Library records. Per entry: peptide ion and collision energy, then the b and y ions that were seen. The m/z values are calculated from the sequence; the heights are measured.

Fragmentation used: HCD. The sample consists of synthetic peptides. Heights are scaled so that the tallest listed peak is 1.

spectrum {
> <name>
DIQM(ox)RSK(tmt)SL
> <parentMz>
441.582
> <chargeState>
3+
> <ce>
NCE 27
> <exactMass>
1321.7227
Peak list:
1. [132.102,0.03] [y1]
2. [219.134,0.04] [y2]
3. [229.118,0.05] [b2]
4. [357.177,0.02] [b3]
5. [410.266,0.08] [y5^2]
6. [483.784,0.22] [y6^2]
7. [547.813,1.00] [y7^2]
8. [552.805,0.07] [b7^2]
9. [596.321,0.04] [b8^2]
10. [663.424,0.02] [y4]
}

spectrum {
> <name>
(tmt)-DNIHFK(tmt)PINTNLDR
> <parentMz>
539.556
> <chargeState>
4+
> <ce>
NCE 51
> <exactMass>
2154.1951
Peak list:
1. [175.119,0.35] [y1]
2. [290.146,0.04] [y2]
3. [345.197,0.44] [b1]
4. [355.195,0.05] [b4^2]
5. [403.230,0.04] [y3]
6. [459.240,1.00] [b2]
7. [517.273,0.04] [y4]
8. [572.324,0.47] [b3]
9. [607.358,0.01] [b6^2]
10. [618.321,0.03] [y5]
11. [709.383,0.07] [b4]
12. [732.363,0.05] [y6]
13. [845.448,0.02] [y7]
14. [942.500,0.04] [y8]
}

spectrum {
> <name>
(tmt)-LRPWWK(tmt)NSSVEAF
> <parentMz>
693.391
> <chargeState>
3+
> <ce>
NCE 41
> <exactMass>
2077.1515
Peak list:
1. [166.086,1.00] [y1]
2. [237.123,0.24] [y2]
3. [250.181,0.12] [b2^2]
4. [343.254,0.15] [b1]
5. [499.355,0.15] [b2]
6. [663.416,0.05] [b6^2]
7. [720.437,0.15] [b7^2]
8. [763.953,0.14] [b8^2]
9. [782.487,0.05] [b4]
10. [807.469,0.26] [b9^2]
11. [857.004,0.06] [b10^2]
12. [921.525,0.08] [b11^2]
13. [968.567,0.06] [b5]
}

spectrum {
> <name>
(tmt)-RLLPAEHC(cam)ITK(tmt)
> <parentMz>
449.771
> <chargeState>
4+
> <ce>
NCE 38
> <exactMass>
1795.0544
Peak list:
1. [193.639,0.04] [b1^2]
2. [250.181,0.01] [b2^2]
3. [306.723,0.04] [b3^2]
4. [349.548,0.12] [b7^3]
5. [376.276,0.30] [y1]
6. [386.271,0.02] [b1]
7. [390.768,0.16] [b5^2]
8. [402.892,0.02] [b8^3]
9. [444.252,0.01] [y5^2]
10. [455.290,1.00] [b6^2]
11. [477.323,0.91] [y2]
12. [523.819,0.35] [b7^2]
13. [590.407,0.20] [y3]
14. [592.818,0.01] [y8^2]
15. [603.834,0.03] [b8^2]
16. [612.439,0.03] [b3]
17. [750.438,0.07] [y4]
18. [780.529,0.04] [b5]
19. [909.572,0.22] [b6]
}

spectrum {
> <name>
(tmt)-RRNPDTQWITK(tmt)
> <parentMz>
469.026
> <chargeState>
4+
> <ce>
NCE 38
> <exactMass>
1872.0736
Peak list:
1. [239.165,0.02] [y2^2]
2. [290.170,0.12] [b5^3]
3. [323.852,0.02] [b6^3]
4. [328.711,0.02] [b3^2]
5. [366.539,0.09] [b7^3]
6. [376.276,0.27] [y1]
7. [428.565,0.05] [b8^3]
8. [434.751,0.36] [b5^2]
9. [477.323,1.00] [y2]
10. [485.275,0.09] [b6^2]
11. [549.304,0.54] [b7^2]
12. [590.407,0.12] [y3]
13. [642.344,0.13] [b8^2]
14. [776.487,0.01] [y4]
}

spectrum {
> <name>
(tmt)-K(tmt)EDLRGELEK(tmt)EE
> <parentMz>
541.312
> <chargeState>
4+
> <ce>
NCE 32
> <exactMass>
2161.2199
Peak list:
1. [148.060,0.04] [y1]
2. [294.218,0.05] [b1^2]
3. [358.739,0.05] [b2^2]
4. [367.566,0.09] [b5^3]
5. [386.573,0.02] [b6^3]
6. [416.252,1.00] [b3^2]
7. [429.587,0.14] [b7^3]
8. [467.282,0.03] [b8^3]
9. [472.794,0.05] [b4^2]
10. [510.296,0.10] [b9^3]
11. [629.382,0.02] [b10^3]
12. [634.361,0.12] [y3]
13. [666.372,0.78] [y9^2]
14. [672.396,0.02] [b11^3]
15. [723.885,0.03] [y10^2]
16. [763.404,0.04] [y4]
17. [764.940,0.02] [b9^2]
18. [788.407,0.02] [y11^2]
19. [831.498,0.03] [b3]
20. [876.488,0.04] [y5]
21. [1062.552,0.02] [y7]
}

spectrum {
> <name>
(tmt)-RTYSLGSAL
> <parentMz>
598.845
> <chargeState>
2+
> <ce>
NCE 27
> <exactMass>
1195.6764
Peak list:
1. [132.102,0.11] [y1]
2. [203.139,0.17] [y2]
3. [347.193,0.06] [y4]
4. [369.211,0.04] [b4^2]
5. [386.271,0.03] [b1]
6. [425.753,0.07] [b5^2]
7. [454.264,0.07] [b6^2]
8. [497.780,0.39] [b7^2]
9. [533.298,1.00] [b8^2]
10. [737.414,0.04] [b4]
11. [850.498,0.05] [b5]
12. [907.520,0.07] [b6]
13. [994.552,0.11] [b7]
14. [1065.589,0.08] [b8]
}

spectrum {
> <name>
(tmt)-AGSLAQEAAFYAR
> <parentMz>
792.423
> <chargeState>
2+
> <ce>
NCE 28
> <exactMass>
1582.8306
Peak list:
1. [175.119,0.93] [y1]
2. [246.156,0.18] [y2]
3. [301.207,0.90] [b1]
4. [358.229,0.21] [b2]
5. [409.219,0.25] [y3]
6. [445.261,0.50] [b3]
7. [556.288,0.21] [y4]
8. [558.345,0.62] [b4]
9. [629.382,0.48] [b5]
10. [698.362,1.00] [y6]
11. [757.441,0.46] [b6]
12. [827.405,0.27] [y7]
13. [886.483,0.89] [b7]
14. [955.463,0.38] [y8]
15. [957.520,0.50] [b8]
16. [1026.500,0.85] [y9]
17. [1028.557,0.73] [b9]
18. [1139.584,0.35] [y10]
19. [1175.626,0.71] [b10]
20. [1283.638,0.88] [y12]
21. [1338.689,0.27] [b11]
22. [1409.726,0.39] [b12]
}